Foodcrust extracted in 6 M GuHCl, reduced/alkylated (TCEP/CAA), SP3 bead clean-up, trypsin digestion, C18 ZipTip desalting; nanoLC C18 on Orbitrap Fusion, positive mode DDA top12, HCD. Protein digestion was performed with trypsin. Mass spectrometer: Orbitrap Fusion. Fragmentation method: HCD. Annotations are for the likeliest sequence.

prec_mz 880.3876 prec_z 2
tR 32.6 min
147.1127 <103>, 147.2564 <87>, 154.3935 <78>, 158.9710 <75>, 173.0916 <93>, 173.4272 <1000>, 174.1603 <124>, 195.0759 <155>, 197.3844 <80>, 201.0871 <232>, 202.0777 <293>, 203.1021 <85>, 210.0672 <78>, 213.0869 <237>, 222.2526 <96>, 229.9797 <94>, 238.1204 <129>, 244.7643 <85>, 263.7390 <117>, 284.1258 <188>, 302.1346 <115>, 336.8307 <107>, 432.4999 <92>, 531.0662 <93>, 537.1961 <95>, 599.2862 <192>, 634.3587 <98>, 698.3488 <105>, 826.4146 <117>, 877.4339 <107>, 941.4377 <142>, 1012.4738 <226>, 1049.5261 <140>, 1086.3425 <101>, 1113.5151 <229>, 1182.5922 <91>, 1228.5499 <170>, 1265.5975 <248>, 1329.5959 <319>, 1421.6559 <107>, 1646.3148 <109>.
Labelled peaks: 147.1127 is y1, 599.2862 is y5, 698.3488 is y6, 826.4146 is y7, 941.4377 is y8, 1012.4738 is y9, 1113.5151 is y10, 1228.5499 is y11, 1329.5959 is y12, 302.1346 is b3, 634.3587 is y6-CH4SO, 877.4339 is y8-CH4SO, 1049.5261 is y10-CH4SO, 1265.5975 is y12-CH4SO, 213.0869 is b2-H2O, 284.1258 is b3-H2O, 203.1021 is a2
Ranking:
  ETAETDTADQVM[+15.9949]ASFK, very high
PTMs: oxidation on M12
Mass error: -0.7 ppm
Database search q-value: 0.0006
Order not shown by the fragments: E1-A3, M12-F15